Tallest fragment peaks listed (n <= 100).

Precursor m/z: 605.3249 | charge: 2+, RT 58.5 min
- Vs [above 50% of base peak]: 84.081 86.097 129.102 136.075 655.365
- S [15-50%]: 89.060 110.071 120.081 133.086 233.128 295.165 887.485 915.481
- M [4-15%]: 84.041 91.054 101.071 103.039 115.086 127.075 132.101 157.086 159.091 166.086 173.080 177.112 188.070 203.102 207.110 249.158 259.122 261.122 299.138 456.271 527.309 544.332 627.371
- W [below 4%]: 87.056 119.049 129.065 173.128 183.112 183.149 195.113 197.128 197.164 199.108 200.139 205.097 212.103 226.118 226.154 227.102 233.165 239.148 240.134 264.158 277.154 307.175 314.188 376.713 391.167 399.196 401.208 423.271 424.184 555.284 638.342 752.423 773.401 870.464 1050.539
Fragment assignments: 86.097 = L/I immonium; 101.071 = Q immonium; 132.101 = y1; 136.075 = Y immonium; 159.091 = W immonium; 264.158 = b4^2; 277.154 = y2-H2O; 295.165 = y2; 376.713 = b6^2; 424.184 = PYY internal; 456.271 = b3; 527.309 = b4; 555.284 = y4; 627.371 = a5; 638.342 = b5-NH3; 655.365 = b5; 752.423 = b6; 887.485 = a7; 915.481 = b7
Leading candidate: RWLAQPYYL [high]
Error: +0.8 ppm
Backbone bonds with an ion: 6 of 8
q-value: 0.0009
Organism: Homo sapiens
Neutral mass: 1208.635 Da
Order taken from the database: R1-L3

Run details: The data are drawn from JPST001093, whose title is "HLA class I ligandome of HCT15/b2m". Material from Homo sapiens was analysed. Immunopeptidomics study profiling the HLA class I ligandome (peptides presented by HLA class I) of the colorectal cancer cell line HCT15 carrying beta-2-microglobulin (HCT15/b2m). HLA class I complexes were immunoprecipitated with the W6/32 antibody and the eluted peptides analysed by LC-MS/MS; a single run is deposited. The peptides were not produced by a protease digestion step. The instrument used was Q Exactive.